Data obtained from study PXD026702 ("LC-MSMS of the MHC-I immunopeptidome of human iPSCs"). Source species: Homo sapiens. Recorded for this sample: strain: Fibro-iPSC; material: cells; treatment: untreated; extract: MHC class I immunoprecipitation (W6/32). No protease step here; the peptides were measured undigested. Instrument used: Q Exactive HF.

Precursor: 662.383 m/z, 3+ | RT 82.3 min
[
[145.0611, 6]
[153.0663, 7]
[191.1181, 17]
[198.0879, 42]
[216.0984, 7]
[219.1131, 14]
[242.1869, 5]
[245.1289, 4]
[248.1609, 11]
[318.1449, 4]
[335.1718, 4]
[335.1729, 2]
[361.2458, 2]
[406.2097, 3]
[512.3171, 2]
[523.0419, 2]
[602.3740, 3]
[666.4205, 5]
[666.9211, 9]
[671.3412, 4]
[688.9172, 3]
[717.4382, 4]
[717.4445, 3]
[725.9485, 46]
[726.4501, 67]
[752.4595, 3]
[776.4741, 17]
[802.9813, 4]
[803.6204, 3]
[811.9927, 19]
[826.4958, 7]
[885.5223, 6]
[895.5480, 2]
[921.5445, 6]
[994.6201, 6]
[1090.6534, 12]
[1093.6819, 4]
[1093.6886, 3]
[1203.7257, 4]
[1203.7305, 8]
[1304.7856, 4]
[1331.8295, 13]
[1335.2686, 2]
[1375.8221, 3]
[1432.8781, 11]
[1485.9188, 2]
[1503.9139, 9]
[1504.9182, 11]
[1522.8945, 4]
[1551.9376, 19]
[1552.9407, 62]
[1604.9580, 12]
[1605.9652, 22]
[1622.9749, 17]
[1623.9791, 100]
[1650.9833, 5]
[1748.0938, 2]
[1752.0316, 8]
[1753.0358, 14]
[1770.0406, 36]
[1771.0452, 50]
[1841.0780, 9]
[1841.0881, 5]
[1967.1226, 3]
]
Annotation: 145.06 b2 | 191.12 internal AF-28 | 198.09 b3-18 | 216.10 b3 | 219.11 internal AF | 242.19 internal LK | 245.13 internal PF | 248.16 y2 | 361.25 y3 | 717.44 y12-17(2+) | 725.95 y12(2+) | 726.45 y12(2+) isotope | 776.47 y13(2+) | 802.98 y14-18(2+) | 811.99 y14(2+) | 885.52 y15(2+) | 895.55 y7 | 994.62 y8 | 1093.68 y9 | 1432.88 y12-18 | 1551.94 y13 | 1604.96 y14-18 | 1605.97 y14-17 | 1622.97 y14 | 1752.03 y15-18 | 1753.04 y15-17 | 1770.04 y15 | 1771.05 y15 isotope | 1841.08 y16
ID: GSAFATPFLVVRHQLLKT
Estimated confidence: confident
PTMs: none
Chemical formula: C93H149N25O23
Calculated monoisotopic mass: 1984.1258 Da
Explained intensity: 60%
Bond coverage: 10 of 17
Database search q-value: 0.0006
Source protein: Cytochrome c oxidase subunit 7C, mitochondrial (COX7C, P15954)
Species: Homo sapiens